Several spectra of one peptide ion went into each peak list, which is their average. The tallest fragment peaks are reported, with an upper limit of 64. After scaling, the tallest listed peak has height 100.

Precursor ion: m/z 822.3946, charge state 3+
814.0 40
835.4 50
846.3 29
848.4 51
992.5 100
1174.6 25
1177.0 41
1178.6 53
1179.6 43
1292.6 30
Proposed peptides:
- LTDADRYPQLNGEGSGSWSGNLK, 90%
Modifications: none; Backbone bonds with an ion: 6 of 22; Protein: Cation efflux system protein CusC (cusC, P77211); Position in protein: 93-115; Organism: Escherichia coli; Stretches of unproven order: T2-Y7, P8-L10, G12-E13, G14-S15, G16-K23
Assignments:
- b7, 835.4
- y8, 848.4
- y10, 992.5
- y22++, 1177.0
- y12, 1178.6
- y12 13C, 1179.6
- y13, 1292.6

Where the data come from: The sample derives from Escherichia coli. Fragmentation method: HCD. Fragment tolerance: 0.5 m/z.